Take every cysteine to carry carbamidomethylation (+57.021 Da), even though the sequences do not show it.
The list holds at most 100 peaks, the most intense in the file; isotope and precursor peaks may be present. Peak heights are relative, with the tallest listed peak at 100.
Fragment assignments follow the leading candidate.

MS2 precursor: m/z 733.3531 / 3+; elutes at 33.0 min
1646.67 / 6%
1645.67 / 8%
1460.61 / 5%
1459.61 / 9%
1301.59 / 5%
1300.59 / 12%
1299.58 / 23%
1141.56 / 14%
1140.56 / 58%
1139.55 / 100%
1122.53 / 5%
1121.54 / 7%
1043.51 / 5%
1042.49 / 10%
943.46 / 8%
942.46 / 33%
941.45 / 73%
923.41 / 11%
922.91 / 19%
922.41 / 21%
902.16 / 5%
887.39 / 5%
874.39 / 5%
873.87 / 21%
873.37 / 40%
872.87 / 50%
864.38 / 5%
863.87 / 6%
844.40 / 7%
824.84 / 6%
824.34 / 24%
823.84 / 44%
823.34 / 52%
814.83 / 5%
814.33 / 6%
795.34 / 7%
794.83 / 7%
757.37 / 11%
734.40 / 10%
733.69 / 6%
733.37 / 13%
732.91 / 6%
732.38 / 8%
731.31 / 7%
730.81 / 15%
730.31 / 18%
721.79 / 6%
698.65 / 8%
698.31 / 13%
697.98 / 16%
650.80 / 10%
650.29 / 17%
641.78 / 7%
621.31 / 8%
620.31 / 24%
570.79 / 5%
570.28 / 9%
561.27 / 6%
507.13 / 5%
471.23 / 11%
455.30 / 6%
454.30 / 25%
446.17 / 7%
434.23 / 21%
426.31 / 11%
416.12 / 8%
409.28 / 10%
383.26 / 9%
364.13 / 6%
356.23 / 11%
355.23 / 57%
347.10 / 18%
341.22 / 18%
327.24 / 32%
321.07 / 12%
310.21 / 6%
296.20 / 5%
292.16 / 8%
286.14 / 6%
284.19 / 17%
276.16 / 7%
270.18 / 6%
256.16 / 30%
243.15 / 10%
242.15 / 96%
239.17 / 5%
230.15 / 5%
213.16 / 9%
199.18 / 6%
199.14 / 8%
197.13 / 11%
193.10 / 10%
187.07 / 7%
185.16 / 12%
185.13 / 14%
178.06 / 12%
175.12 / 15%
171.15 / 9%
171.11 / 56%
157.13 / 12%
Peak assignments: y1 (175.12); y2 (276.16); y4 (434.23); y5 (620.31); y6 (757.37); y7 (844.40); y8 (941.45); y8^2 (471.23); y9 (1042.49); y10 (1139.55); y10^2 (570.28); y11 (1299.58); y11^2 (650.29); y12 (1459.61); y12^2 (730.31); y13^2 (794.83); y14 (1645.67); y14^2 (823.34); y15^2 (872.87); y16^2 (922.41); b2 (171.11); b3 (242.15); b4 (355.23); b5 (454.30); y10-H2O (1121.54); y10-NH3 (1122.53); y11-NH3^2 (641.78); y12-NH3^2 (721.79); y14-H2O^2 (814.33); y15-H2O^2 (863.87); a4 (327.24); a5 (426.31); int(AL-CO) (157.13); int(VV-CO) (171.15); int(AL) (185.13); int(LV-CO) (185.16); int(GE) (187.07); int(VV) (199.14); int(LV) (213.16); int(AAL) (256.16); int(ALV) (284.19); int(VGE) (286.14); int(CC) (321.07); int(GEC) (347.10); int(ALVV) (383.26); int(VGEC) (446.17); int(GECC) (507.13); b3 13C (243.15); b4 13C (356.23); b5 13C (455.30); y10^2 13C (570.79); y5 13C (621.31); y11^2 13C (650.80); y12^2 13C (730.81); y12^2 13C2 (731.31); y13^2 13C (795.34); y14-H2O^2 13C (814.83); y14^2 13C (823.84); y14^2 13C2 (824.34); y14^2 13C3 (824.84); y15-H2O^2 13C (864.38); y15^2 13C (873.37); y15^2 13C2 (873.87); y16^2 13C (922.91); y16^2 13C2 (923.41); y8 13C (942.46); y8 13C2 (943.46); y10 13C (1140.56); y10 13C2 (1141.56); y11 13C (1300.59); y11 13C2 (1301.59); y12 13C (1460.61); y14 13C (1646.67)
Proposed peptide: VAALVVGECCPTPSHWSATR
Posterior probability: 99%
Calculated mass: 2197.0408 Da
Bond coverage: 17 of 19
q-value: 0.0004
Precursor neutral mass: 2197.037 Da
Order taken from the database: V1-A2, S17-A18

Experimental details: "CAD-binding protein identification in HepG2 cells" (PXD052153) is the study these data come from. The sample was taken from Homo sapiens. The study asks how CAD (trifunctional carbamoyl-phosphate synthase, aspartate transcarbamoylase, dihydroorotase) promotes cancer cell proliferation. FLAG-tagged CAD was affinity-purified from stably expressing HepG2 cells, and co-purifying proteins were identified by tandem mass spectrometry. Sample details: strain: HepG2; material: cell lysate; genotype: stable expression of FLAG-tagged CAD; treatment: pull-down with bait FLAG-CAD; extract: anti-FLAG M2 affinity purification, on-bead tryptic digest. Digestion of the proteins employed trypsin. Spectra were recorded on Q Exactive using HCD fragmentation.